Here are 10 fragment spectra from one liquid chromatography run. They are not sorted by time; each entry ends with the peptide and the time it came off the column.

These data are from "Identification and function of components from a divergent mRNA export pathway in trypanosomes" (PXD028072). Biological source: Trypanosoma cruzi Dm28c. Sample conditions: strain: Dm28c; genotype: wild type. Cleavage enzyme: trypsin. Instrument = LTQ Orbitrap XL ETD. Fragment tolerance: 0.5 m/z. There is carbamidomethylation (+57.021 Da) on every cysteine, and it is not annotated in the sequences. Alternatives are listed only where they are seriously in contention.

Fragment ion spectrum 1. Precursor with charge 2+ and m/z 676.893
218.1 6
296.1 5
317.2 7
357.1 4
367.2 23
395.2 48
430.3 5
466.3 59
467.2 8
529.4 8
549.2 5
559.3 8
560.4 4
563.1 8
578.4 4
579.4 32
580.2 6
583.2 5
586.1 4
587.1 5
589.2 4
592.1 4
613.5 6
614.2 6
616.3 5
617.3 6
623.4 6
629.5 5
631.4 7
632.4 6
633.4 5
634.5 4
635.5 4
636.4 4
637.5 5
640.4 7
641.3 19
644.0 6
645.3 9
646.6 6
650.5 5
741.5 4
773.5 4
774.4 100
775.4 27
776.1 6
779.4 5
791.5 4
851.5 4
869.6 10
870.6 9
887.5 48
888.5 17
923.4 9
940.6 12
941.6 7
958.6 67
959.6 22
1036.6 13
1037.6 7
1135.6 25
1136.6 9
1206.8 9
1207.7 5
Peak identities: 218.1 [y(2)], 317.2 [y(3)], 430.3 [y(4)], 559.3 [y(5)], 774.4 [y(7)], 887.5 [y(8)], 958.6 [y(9)], 529.4 [y(10)^2], 296.1 [b(3)], 395.2 [b(4)], 466.3 [b(5)], 579.4 [b(6)], 923.4 [b(9)], 1036.6 [b(10)], 1135.6 [b(11)], 1206.8 [b(12)], 869.6 [y(8)-H2O], 940.6 [y(9)-H2O], 367.2 [a(4)], 467.2 [b(5) isotope], 560.4 [y(5) isotope], 580.2 [b(6) isotope], 775.4 [y(7) isotope], 888.5 [y(8) isotope], 959.6 [y(9) isotope], 1037.6 [b(10) isotope], 1136.6 [b(11) isotope], 1207.7 [b(12) isotope]
Likeliest peptide: (-17.03)-QALVALTNELVAK (high, 99%)
RT (min): 75.2

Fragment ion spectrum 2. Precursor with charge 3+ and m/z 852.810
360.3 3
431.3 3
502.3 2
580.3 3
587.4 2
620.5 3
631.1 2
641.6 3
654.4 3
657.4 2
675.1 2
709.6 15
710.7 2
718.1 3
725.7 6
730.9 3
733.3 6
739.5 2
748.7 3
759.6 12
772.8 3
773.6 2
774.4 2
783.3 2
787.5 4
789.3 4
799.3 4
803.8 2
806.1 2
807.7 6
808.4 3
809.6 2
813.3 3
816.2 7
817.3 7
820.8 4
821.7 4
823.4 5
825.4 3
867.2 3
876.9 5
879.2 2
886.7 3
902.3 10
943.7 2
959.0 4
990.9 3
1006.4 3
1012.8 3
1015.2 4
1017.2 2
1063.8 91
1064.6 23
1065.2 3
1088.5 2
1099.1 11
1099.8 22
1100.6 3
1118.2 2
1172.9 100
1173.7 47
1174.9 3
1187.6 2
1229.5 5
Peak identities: 730.9 [y(13)^2], 759.6 [y(14)^2], 902.3 [y(17)^2], 1015.2 [y(19)^2], 1063.8 [y(20)^2], 709.6 [y(20)^3], 1099.1 [y(21)^2], 1172.9 [y(22)^2], 360.3 [b(3)], 431.3 [b(4)], 825.4 [b(8)]
Likeliest peptide: VLFAPLIATLGAEEDVTKIEAEVK (high, 99%)
RT (min): 75.1

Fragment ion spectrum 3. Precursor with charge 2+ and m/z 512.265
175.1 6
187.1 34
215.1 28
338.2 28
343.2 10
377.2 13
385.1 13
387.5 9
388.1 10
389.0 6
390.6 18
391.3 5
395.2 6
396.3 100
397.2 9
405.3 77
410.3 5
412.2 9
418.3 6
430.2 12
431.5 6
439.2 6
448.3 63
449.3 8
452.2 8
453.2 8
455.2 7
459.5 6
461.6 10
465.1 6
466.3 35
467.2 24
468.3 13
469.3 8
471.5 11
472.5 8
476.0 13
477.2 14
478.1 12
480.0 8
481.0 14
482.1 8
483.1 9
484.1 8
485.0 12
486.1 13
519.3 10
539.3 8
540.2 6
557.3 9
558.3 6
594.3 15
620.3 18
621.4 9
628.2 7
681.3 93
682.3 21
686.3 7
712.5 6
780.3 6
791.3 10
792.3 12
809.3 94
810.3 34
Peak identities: 175.1 [y(1)], 338.2 [y(2)], 466.3 [y(3)], 594.3 [y(4)], 681.3 [y(5)], 809.3 [y(6)], 405.3 [y(6)^2], 215.1 [b(2)], 343.2 [b(3)], 430.2 [b(4)], 558.3 [b(5)], 686.3 [b(6)], 448.3 [y(3)-H2O], 792.3 [y(6)-NH3], 396.3 [y(6)-H2O^2], 412.2 [b(4)-H2O], 187.1 [a(2)], 449.3 [y(3)-H2O isotope], 682.3 [y(5) isotope], 810.3 [y(6) isotope]
Likeliest peptide: TLQSQQYR (high, 99%)
RT (min): 25.4

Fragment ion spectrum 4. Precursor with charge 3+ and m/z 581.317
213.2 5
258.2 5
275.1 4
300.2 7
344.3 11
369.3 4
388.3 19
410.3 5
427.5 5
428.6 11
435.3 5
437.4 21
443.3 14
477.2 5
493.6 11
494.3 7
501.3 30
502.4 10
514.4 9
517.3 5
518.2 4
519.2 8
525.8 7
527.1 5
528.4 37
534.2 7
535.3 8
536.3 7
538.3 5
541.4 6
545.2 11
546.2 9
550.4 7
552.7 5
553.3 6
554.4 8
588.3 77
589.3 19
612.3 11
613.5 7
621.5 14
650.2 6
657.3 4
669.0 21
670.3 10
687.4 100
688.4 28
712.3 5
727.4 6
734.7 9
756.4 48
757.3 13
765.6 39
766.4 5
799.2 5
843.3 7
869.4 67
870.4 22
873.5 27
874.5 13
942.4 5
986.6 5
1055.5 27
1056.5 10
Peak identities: 275.1 [y(2)], 388.3 [y(3)], 501.3 [y(4)], 588.3 [y(5)], 687.4 [y(6)], 344.3 [y(6)^2], 873.5 [y(7)], 437.4 [y(7)^2], 986.6 [y(8)], 493.6 [y(8)^2], 765.6 [y(13)^2], 213.2 [b(2)], 443.3 [b(4)], 756.4 [b(7)], 869.4 [b(8)], 435.3 [b(8)^2], 1055.5 [b(9)], 528.4 [b(9)^2], 621.5 [b(11)^2], 734.7 [b(13)^2], 258.2 [y(2)-NH3], 519.2 [b(9)-H2O^2], 612.3 [b(11)-H2O^2], 669.0 [b(12)-H2O^2], 300.2 [a(3)], 502.4 [y(4) isotope], 589.3 [y(5) isotope], 688.4 [y(6) isotope], 757.3 [b(7) isotope], 870.4 [b(8) isotope], 874.5 [y(7) isotope], 1056.5 [b(9) isotope]
Likeliest peptide: VLDDPSELWVSLLQK (high, 99%)
RT (min): 76.0

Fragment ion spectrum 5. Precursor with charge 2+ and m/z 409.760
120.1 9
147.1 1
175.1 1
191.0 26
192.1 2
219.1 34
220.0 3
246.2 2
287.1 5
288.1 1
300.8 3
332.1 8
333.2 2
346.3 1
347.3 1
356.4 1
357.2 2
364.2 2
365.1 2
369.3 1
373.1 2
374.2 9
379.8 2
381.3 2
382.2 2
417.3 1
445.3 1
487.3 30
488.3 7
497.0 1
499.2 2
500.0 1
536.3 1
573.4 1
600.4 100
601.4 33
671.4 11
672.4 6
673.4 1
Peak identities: 374.2 [y(3)], 487.3 [y(4)], 600.4 [y(5)], 300.8 [y(5)^2], 671.4 [y(6)], 219.1 [b(2)], 332.1 [b(3)], 672.4 [b(6)], 191.0 [a(2)], 488.3 [y(4) isotope], 601.4 [y(5) isotope], 673.4 [b(6) isotope]
Likeliest peptide: FALLQVK (high, 99%)
RT (min): 50.1

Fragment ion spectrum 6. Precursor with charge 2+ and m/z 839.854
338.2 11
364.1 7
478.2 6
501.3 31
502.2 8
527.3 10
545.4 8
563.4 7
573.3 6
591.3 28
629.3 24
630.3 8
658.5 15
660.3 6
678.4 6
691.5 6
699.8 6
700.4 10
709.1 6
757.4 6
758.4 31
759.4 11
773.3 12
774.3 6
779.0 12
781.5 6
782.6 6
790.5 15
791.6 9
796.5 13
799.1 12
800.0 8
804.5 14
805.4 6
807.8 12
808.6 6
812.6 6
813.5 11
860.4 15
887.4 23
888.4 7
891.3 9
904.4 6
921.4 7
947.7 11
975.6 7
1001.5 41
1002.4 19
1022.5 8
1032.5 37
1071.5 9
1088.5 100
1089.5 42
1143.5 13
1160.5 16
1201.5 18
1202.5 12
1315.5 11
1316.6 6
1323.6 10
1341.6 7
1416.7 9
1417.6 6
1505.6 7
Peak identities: 338.2 [y(2)], 501.3 [y(3)], 629.3 [y(4)], 758.4 [y(5)], 887.4 [y(6)], 1001.5 [y(7)], 1088.5 [y(8)], 1201.5 [y(9)], 1315.5 [y(10)], 658.5 [y(10)^2], 1416.7 [y(11)], 709.1 [y(11)^2], 782.6 [y(12)^2], 364.1 [b(3)], 478.2 [b(4)], 591.3 [b(5)], 678.4 [b(6)], 921.4 [b(8)], 1341.6 [b(11)], 1071.5 [y(8)-NH3], 573.3 [b(5)-H2O], 660.3 [b(6)-H2O], 904.4 [b(8)-NH3], 1160.5 [b(10)-H2O], 1323.6 [b(11)-H2O], 563.4 [a(5)], 1022.5 [a(9)], 502.2 [y(3) isotope], 630.3 [y(4) isotope], 759.4 [y(5) isotope], 888.4 [y(6) isotope], 1002.4 [y(7) isotope], 1089.5 [y(8) isotope], 1202.5 [y(9) isotope], 1316.6 [y(10) isotope], 1417.6 [y(11) isotope]
Likeliest peptide: DM(+15.99)TNLSNEEQYYR (high, 99%)
RT (min): 41.2

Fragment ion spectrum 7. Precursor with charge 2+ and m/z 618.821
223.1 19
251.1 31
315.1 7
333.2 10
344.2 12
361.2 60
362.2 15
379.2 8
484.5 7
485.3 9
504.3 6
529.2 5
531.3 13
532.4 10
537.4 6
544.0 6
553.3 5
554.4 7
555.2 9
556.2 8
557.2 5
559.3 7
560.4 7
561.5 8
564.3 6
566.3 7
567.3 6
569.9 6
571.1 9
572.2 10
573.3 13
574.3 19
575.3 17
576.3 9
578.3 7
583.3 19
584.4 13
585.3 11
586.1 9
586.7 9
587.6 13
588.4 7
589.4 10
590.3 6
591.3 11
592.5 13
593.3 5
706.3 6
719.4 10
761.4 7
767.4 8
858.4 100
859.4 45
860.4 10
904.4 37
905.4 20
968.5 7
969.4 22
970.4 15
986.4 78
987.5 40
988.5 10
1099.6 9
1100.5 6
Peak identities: 531.3 [y(4)], 761.4 [y(6)], 858.4 [y(7)], 986.4 [y(8)], 1099.6 [y(9)], 251.1 [b(2)], 379.2 [b(3)], 706.3 [b(6)], 968.5 [y(8)-H2O], 969.4 [y(8)-NH3], 361.2 [b(3)-H2O], 559.3 [b(5)-H2O], 223.1 [a(2)], 859.4 [y(7) isotope], 970.4 [y(8)-NH3 isotope], 987.5 [y(8) isotope], 1100.5 [y(9) isotope]
Likeliest peptide: HIQPTEEQVR (high, 99%)
RT (min): 25.8

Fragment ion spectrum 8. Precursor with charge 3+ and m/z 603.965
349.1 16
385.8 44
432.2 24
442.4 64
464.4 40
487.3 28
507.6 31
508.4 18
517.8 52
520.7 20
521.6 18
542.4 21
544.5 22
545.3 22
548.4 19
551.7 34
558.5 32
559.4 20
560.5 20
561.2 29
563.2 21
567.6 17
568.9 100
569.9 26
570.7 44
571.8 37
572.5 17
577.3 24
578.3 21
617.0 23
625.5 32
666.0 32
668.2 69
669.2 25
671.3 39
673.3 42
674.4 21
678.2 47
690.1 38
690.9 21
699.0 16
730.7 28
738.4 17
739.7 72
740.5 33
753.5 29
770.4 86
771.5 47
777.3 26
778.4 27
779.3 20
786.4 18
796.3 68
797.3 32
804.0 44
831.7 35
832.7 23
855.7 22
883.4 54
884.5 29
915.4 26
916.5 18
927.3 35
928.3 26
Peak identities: 668.2 [y(6)], 796.3 [y(7)], 927.3 [y(8)], 464.4 [y(8)^2], 520.7 [y(9)^2], 570.7 [y(10)^2], 542.4 [b(5)], 671.3 [b(6)], 770.4 [b(7)], 385.8 [b(7)^2], 883.4 [b(8)], 442.4 [b(8)^2], 507.6 [b(9)^2], 673.3 [b(12)^2], 804.0 [b(14)^2], 669.2 [y(6) isotope], 771.5 [b(7) isotope], 797.3 [y(7) isotope], 884.5 [b(8) isotope], 928.3 [y(8) isotope]
Likeliest peptide: RSAQVEVIMQSDDFGK (high, 99%)
RT (min): 44.8

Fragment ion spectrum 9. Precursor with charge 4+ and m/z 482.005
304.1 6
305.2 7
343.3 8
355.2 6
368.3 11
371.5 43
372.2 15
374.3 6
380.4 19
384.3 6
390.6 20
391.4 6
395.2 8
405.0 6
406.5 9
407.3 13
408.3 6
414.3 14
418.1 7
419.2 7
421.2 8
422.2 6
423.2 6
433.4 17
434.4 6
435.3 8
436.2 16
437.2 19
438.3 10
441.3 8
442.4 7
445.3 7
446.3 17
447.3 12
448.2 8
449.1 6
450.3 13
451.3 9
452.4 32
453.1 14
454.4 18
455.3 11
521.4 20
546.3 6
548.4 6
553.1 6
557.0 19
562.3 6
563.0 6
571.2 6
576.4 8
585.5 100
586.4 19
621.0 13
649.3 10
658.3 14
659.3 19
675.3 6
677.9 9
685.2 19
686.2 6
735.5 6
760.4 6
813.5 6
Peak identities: 419.2 [y(3)], 521.4 [y(9)^2], 557.0 [y(10)^2], 371.5 [y(10)^3], 585.5 [y(11)^2], 621.0 [y(12)^2], 649.3 [y(13)^2], 677.9 [y(14)^2], 452.4 [y(14)^3], 571.2 [b(6)], 685.2 [b(8)], 343.3 [b(8)^2], 813.5 [b(10)], 407.3 [b(10)^2], 686.2 [b(8) isotope]
Likeliest peptide: HTSSSAGGAGATKPPAKFPR (high, 99%)
RT (min): 25.5

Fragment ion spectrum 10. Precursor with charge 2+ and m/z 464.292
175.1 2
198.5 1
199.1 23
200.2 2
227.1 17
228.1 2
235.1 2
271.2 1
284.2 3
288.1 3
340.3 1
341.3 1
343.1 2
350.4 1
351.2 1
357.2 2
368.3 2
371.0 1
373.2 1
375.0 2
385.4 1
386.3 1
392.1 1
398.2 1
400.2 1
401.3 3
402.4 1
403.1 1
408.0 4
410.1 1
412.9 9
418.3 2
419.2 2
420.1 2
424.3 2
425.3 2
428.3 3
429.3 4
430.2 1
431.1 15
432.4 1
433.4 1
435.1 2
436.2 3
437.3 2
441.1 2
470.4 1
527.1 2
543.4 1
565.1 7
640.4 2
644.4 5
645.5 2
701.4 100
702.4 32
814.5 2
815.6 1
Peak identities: 288.1 [y(2)], 401.3 [y(3)], 644.4 [y(5)], 701.4 [y(6)], 814.5 [y(7)], 227.1 [b(2)], 284.2 [b(3)], 199.1 [a(2)], 645.5 [y(5) isotope], 702.4 [y(6) isotope], 815.6 [y(7) isotope]
Likeliest peptide: LIGWGIIR (high, 99%)
RT (min): 58.6